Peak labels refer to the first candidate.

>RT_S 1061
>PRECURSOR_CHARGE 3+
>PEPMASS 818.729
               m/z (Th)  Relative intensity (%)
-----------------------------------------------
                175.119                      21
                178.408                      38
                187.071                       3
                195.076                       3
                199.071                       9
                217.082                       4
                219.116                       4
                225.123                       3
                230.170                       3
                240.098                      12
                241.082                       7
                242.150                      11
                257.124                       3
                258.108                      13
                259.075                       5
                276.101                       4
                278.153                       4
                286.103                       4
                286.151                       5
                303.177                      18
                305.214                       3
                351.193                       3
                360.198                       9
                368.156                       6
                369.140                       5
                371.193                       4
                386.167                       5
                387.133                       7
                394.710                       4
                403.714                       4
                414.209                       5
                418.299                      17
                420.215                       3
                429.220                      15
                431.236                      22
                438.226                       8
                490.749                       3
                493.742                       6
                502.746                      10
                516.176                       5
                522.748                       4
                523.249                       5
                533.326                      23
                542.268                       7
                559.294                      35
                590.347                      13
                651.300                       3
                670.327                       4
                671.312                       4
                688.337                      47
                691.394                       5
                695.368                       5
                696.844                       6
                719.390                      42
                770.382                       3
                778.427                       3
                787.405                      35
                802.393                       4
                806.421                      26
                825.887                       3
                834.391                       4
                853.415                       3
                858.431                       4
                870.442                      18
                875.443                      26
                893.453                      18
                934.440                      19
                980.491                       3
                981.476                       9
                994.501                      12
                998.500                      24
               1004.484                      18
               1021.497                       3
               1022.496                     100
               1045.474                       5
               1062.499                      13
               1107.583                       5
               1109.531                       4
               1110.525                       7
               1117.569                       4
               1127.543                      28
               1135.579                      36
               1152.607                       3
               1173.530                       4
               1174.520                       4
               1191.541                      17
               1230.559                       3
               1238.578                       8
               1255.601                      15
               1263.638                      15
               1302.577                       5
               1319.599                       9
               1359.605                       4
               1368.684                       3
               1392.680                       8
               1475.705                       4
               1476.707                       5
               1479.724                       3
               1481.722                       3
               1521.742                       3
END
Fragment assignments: y1 175.119, GE internal 187.071, ES-H2O internal 199.071, ES internal 217.082, QE-H2O internal 240.098, LQ internal 242.150, QQ internal 257.124, QE internal 258.108, QM(ox) internal 276.101, y2-NH3 286.151, y2 303.177, intact tag 305.214, QEQ-H2O internal 368.156, ELQ internal 371.193, QEQ internal 386.167, y3-NH3 414.209, b1 418.299, y3 431.236, y8-H2O 2+ 522.748, y8-H2O 2+ 13C 523.249, b2 533.326, y4-NH3 542.268, y4 559.294, b3 590.347, y10-H2O 2+ 651.300, y5-H2O 670.327, y5-NH3 671.312, y5 688.337, a4 691.394, b4 719.390, y6-NH3 770.382, a5 778.427, y6 787.405, b5 806.421, y7-CH4SO 870.442, b6-H2O 875.443, b6 893.453, y7 934.440, a7 994.501, y8-CH4SO 998.500, b7-H2O 1004.484, b7 1022.496, y8-NH3 1045.474, y8 1062.499, a8 1107.583, b8-H2O 1117.569, y9-CH4SO 1127.543, b8 1135.579, y9-H2O 1173.530, y9-NH3 1174.520, y9 1191.541, y10-CH4SO 1255.601, b9 1263.638, y10-NH3 1302.577, y10 1319.599, y11-CH4SO 1368.684, b10 1392.680
Top hit: (tmtpro)-LDGESSELQEQM(ox)VEQQQR
P(correct): 99%
Close rivals: none
Formula: C93[13C]7H165N27[15N]2O40S | Theoretical neutral mass: 2453.1665 Da | Share of listed intensity explained: 77% | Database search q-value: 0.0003 | Protein's organism: Homo sapiens

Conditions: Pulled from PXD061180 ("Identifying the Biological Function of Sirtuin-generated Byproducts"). Sample from Homo sapiens. The sample: strain: HCT116; material: cell lysate; extract: soluble fraction after 48-58 °C heat gradient; multiplexed treatments: water control, O-acetyl-ADP-ribose, ADP-ribose, nicotinamide, NAD, AMP (1 mM each). Enzyme used for proteolysis: trypsin. Tandem mass spectra were obtained on Orbitrap Fusion Lumos by means of HCD fragmentation.